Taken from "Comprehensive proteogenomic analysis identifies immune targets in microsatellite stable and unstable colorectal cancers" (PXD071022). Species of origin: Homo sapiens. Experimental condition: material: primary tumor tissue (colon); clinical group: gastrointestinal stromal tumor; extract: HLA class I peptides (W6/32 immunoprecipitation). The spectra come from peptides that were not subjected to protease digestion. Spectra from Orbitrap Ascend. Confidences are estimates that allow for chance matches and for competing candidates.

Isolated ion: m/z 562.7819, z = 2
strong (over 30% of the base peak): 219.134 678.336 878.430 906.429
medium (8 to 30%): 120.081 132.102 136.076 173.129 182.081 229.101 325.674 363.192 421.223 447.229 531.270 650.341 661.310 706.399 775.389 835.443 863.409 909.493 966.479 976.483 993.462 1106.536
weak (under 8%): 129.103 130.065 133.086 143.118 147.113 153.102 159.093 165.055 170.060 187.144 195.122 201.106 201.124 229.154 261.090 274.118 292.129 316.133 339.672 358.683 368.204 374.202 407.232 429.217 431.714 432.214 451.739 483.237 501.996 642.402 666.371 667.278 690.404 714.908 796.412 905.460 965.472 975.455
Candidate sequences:
  NPRYFPMSL (confidence 99%)
Modifications: none; Calculated monoisotopic mass: 1123.5485 Da; Precursor mass error: +0.7 ppm; Cleavages seen: 6 of 8; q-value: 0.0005; Organism: Homo sapiens; Observed mass: 1123.549 Da; Stretches of unproven order: N1-R3
Annotated peaks: 906.43 [b7], 678.34 [b5], 219.13 [y2], 878.43 [a7], 993.46 [b8], 775.39 [b6], 120.08 [Imm-F], 650.34 [a5], 136.08 [Imm-Y], 132.10 [y1], 531.27 [b4], 661.31 [b5-NH3], 447.23 [y4], 229.10 [int(PM)], 339.67 [b5 2+], 316.13 [int(PMS)], 201.11 [int(PM-CO)], 975.46 [b8-H2O], 429.22 [y4-H2O], 201.12 [y2-H2O], 368.20 [b3], 965.47 [a8]